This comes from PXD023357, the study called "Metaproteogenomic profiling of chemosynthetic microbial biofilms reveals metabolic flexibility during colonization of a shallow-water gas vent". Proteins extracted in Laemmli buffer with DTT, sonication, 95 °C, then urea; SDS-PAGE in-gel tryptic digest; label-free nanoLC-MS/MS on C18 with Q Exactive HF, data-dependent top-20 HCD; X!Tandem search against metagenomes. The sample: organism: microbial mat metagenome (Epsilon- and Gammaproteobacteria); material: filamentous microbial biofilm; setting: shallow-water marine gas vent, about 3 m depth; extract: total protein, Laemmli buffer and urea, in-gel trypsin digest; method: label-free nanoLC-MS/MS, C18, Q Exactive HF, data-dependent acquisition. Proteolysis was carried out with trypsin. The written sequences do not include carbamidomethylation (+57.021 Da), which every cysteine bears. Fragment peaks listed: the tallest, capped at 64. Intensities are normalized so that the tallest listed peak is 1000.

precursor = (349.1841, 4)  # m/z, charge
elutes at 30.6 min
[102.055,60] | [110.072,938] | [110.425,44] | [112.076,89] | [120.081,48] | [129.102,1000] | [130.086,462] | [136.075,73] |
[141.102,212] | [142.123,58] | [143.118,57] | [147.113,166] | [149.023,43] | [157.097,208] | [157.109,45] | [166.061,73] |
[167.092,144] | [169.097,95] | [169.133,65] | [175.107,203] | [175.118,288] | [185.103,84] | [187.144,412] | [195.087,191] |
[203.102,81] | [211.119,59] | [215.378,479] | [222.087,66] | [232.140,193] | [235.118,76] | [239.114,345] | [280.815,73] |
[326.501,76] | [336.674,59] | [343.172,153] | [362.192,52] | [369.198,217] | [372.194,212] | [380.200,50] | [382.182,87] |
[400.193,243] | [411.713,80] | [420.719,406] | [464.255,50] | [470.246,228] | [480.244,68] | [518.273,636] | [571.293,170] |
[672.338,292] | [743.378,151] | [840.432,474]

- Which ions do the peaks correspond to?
  imm H 110.072
internal PA-CO 141.102
y1-H2O 157.109
internal HG-CO 167.092
internal PA 169.097
a2 175.107
y1 175.118
y3²⁺ 185.103
internal HG 195.087
b2 203.102
internal TH-CO 211.119
y2 232.140
internal HP 235.118
internal TH 239.114
y8³⁺ 280.815
y9³⁺ 326.501
y6²⁺ 336.674
y3 369.198
y7²⁺ 372.194
y8-H2O²⁺ 411.713
y8²⁺ 420.719
y4 470.246
y9-H2O²⁺ 480.244
y5 571.293
y6 672.338
y7 743.378
y8 840.432

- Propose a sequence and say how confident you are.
  - TTITHPATTTHGR [99%]

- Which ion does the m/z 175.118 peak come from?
  m/z 175.118 is identified as y1, representing the last residue (R), charge 1+.